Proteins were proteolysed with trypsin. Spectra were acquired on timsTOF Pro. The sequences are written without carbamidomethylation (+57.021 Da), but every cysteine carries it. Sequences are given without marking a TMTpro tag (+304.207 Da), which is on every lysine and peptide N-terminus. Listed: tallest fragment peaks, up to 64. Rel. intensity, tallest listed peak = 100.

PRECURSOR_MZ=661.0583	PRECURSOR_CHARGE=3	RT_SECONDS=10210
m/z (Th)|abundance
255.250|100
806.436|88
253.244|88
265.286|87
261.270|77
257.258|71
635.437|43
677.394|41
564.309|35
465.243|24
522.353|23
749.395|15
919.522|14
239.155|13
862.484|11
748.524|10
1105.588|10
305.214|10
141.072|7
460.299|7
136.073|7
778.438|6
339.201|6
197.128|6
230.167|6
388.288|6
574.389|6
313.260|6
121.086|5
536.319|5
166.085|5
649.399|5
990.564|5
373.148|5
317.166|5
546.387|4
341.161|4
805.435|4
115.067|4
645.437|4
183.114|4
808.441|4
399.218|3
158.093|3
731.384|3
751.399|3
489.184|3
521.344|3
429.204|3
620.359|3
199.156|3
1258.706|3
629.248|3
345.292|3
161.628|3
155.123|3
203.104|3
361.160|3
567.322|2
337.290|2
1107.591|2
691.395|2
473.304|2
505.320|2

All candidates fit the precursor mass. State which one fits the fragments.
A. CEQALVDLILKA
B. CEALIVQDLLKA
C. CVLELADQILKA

(C)
Series b and y, matched ions: 4 for A, 5 for B and 10 for C.

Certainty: very high
Fragment assignments:
whole tag 305.214
b1 465.243
y2 522.353
a2 536.319
b2 564.309
y3 635.437
a3 649.399
b3 677.394
y4 748.524
a4 778.438
b4 806.436
b5 919.522
b6 990.564
b7 1105.588